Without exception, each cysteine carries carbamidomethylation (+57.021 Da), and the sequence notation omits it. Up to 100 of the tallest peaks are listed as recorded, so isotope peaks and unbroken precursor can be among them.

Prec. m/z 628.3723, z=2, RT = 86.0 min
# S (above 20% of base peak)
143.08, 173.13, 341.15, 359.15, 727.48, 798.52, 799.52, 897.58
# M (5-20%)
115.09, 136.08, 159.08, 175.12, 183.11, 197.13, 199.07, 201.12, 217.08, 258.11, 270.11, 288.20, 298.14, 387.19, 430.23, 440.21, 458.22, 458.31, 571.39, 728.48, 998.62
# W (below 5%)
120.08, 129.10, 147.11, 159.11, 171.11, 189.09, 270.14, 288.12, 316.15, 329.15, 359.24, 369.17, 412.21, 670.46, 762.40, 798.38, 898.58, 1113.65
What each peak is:
y1 +R	175.12
y2 +L	288.20
y3 +A	359.24
y4 +V	458.31
y5 +L	571.39
y6 +V	670.46
y7 +G	727.48
y8 +A	798.52
y9 +V	897.58
y10 +T	998.62
y11 +D	1113.65
b2 +AA	143.08
b3 +D	258.11
b4 +T	359.15
b5 +V	458.22
b4-H2O	341.15
b5-H2O	440.21
a2	115.09
a5	430.23
internal VA	171.11
internal TV-CO	173.13
internal TV-H2O	183.11
internal DT-CO	189.09
internal DT-H2O	199.07
internal TV	201.12
internal DT	217.08
internal ADT-H2O	270.11
internal ADT	288.12
internal DTV-H2O	298.14
internal DTV	316.15
internal ADTV	387.19
y7 iso1	728.48
y8 iso1	799.52
y9 iso1	898.58
Candidates:
1. AADTVAGVLVALR | 99%
Mods: none
Molecular formula: C55H98N16O17
Monoisotopic mass: 1254.7296 Da
Error: +0.4 ppm
Backbone bonds with an ion: 11 of 12
Stretches of unproven order: none

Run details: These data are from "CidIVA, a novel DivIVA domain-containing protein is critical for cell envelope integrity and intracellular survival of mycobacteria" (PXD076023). Sample details: organism: Mycobacterium smegmatis; material: cell lysate immunoprecipitate; treatment: anti-FLAG pull-down; time: 12 h growth. Protein cleavage by trypsin. Fragmentation: HCD; instrument: orbitrap.